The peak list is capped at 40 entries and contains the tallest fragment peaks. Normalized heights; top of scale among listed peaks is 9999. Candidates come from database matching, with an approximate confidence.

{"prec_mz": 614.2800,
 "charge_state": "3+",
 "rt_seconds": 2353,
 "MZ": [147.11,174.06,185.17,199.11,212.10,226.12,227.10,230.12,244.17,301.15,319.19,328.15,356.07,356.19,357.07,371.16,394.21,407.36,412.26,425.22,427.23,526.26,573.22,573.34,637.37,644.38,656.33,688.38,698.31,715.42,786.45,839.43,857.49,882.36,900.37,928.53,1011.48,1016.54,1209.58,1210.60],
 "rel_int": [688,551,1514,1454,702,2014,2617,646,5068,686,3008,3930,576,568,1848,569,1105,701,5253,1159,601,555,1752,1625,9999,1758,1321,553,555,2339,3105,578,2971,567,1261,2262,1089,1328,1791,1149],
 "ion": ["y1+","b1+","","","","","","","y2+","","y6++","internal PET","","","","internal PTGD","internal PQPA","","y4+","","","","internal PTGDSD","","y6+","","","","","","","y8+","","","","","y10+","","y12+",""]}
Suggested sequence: (+42.01)-MMPETPTGDSDPQPAPK
Estimated confidence: confident, 99%
Elemental formula: C77H121N19O29S2
Explained intensity: 49%
Protein match: Sperm protein associated with the nucleus on the X chromosome A (SPANXA1, Q9NS26)
Location: 24-40
Protein's organism: Homo sapiens
Residues the ladder does not order: M2-T5, P6-T7, G8-D9, S10-D11, P12-Q13, P14-A15

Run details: Organism(s): Homo sapiens. Peptide fragmentation: HCD.